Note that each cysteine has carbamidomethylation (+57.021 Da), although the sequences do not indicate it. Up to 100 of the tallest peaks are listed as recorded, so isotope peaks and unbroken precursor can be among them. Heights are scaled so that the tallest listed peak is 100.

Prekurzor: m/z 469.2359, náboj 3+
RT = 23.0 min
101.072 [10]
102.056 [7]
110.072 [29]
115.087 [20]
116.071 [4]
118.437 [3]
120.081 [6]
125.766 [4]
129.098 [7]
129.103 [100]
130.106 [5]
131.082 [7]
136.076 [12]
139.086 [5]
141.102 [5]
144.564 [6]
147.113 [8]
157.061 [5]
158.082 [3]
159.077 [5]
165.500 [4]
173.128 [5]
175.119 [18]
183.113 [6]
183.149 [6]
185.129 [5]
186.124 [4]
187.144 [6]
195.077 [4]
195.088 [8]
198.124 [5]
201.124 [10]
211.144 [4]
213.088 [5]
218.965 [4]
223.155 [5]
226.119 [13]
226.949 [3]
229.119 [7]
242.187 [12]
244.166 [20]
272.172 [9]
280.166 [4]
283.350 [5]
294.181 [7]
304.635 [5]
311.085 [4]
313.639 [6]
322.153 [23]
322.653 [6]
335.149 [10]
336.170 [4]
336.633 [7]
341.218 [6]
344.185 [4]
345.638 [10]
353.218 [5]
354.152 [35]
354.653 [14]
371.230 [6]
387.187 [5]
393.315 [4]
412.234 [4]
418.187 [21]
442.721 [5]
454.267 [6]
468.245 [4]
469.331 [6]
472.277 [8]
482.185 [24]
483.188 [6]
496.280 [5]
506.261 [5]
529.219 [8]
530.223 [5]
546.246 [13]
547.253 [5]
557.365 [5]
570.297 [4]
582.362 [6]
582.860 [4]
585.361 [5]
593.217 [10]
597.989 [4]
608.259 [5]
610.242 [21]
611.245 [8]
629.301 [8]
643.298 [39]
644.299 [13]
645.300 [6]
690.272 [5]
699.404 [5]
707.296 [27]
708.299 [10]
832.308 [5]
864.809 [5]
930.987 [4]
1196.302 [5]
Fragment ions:
175.119 → y(1)
335.149 → y(2)
482.185 → y(3)
610.242 → y(4)
707.296 → y(5)
354.152 → y(5)²⁺
242.187 → b(2)
371.230 → b(3)
472.277 → b(4)
585.361 → b(5)
699.404 → b(6)
418.187 → y(3)-CH4SO
546.246 → y(4)-CH4SO
593.217 → y(4)-NH3
643.298 → y(5)-CH4SO
690.272 → y(5)-NH3
322.153 → y(5)-CH4SO²⁺
345.638 → y(5)-NH3²⁺
353.218 → b(3)-H2O
454.267 → b(4)-H2O
557.365 → a(5)
344.185 → internal ETL
101.072 → immonium Q
102.056 → immonium E
322.653 → y(5)-CH4SO²⁺+i
354.653 → y(5)²⁺+i
483.188 → y(3)+i
547.253 → y(4)-CH4SO+i
611.245 → y(4)+i
644.299 → y(5)-CH4SO+i
645.300 → y(5)-CH4SO+2i
708.299 → y(5)+i
Peptide: LKETLNPQM(ox)CR
ID confidence: 99%
Modifications: oxidation on M9 | Monoisotopic mass: 1404.6854 Da | Backbone bonds with an ion: 9 of 10 | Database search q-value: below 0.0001 | Measured neutral mass: 1404.686 Da | Stretches of unproven order: L1-K2

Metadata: The biological material was derived from Dicentrarchus labrax. The sample: material: liver; time: 85 days of feeding. Digestion: trypsin. The data come from Q Exactive.